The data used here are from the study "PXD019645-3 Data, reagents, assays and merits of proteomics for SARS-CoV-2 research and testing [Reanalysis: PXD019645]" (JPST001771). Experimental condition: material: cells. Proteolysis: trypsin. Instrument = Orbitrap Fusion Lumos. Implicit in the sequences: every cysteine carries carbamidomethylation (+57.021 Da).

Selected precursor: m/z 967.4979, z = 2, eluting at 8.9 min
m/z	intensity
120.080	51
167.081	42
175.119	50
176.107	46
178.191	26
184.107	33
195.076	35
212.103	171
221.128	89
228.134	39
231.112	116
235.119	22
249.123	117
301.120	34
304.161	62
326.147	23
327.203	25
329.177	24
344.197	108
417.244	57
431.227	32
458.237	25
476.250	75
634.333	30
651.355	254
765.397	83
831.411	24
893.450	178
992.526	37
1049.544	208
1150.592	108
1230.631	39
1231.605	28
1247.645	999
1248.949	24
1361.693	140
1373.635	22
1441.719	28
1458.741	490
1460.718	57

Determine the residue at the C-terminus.
Residue: arginine (R).

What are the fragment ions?
120.080: imm F | 175.119: y1 | 184.107: internal NP-CO | 212.103: internal NP | 221.128: a2 | 228.134: internal LN | 231.112: b2-H2O | 235.119: internal PH | 249.123: b2 | 304.161: y2 | 326.147: internal NPN | 344.197: b3-H2O | 417.244: y3 | 458.237: b4-H2O | 476.250: b4 | 634.333: y5-NH3 | 651.355: y5 | 765.397: y6 | 893.450: y7 | 992.526: y8 | 1049.544: y9 | 1150.592: y10 | 1247.645: y11 | 1361.693: y12 | 1441.719: y13-NH3 | 1458.741: y13

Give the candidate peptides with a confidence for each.
- FTLNPNPTGVQNPHIER (0.99)

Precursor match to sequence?
The mass error is +0.3 ppm, as the calculated m/z is 967.4976.

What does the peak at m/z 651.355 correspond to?
That peak, m/z 651.355, is y5: the last 5 residues (PHIER), charge 1+.

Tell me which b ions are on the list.
b2 and b4.

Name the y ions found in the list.
y1, y2, y3, y5, y6, y7, y8, y9, y10, y11, y12 and y13.